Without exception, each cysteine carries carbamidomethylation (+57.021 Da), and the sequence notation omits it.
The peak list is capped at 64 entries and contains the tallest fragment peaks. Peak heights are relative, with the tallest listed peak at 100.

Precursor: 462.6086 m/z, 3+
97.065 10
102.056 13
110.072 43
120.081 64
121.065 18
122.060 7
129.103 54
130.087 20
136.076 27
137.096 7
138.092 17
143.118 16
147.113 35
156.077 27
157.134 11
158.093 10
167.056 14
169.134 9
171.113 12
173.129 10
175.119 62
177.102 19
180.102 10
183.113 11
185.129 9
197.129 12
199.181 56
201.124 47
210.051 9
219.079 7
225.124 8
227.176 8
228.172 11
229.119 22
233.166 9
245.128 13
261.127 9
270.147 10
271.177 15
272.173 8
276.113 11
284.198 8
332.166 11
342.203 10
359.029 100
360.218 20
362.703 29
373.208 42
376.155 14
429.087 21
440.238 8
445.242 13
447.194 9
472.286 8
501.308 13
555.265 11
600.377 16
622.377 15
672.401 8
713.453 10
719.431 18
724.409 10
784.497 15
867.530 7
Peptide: LLDLM(ox)AIVKPEK
Confidence: 0.99
Other possibilities: -
Mods: oxidation on M5; Theoretical neutral mass: 1384.8000 Da; Intensity explained: 25%; Cleavages seen: 8 of 11; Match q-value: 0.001; Source protein: Aminopeptidase-like protein AC3.5 (AC3.5, Q17405); Organism: Caenorhabditis elegans; Neutral mass: 1384.804 Da; Termini: one end was not made by the enzyme
Peak labels: 102.056 [immonium E], 129.103 [y1-H2O], 130.087 [y1-NH3], 147.113 [y1], 199.181 [a2], 227.176 [b2], 342.203 [b3], 373.208 [y3], 501.308 [y4], 600.377 [y5], 713.453 [y6], 784.497 [y7], 867.530 [y8-CH4SO]

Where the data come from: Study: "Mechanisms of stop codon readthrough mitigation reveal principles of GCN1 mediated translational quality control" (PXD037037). Organisms in this study: Caenorhabditis elegans and Homo sapiens. Digestion: trypsin. Setup: Q Exactive HF, HCD.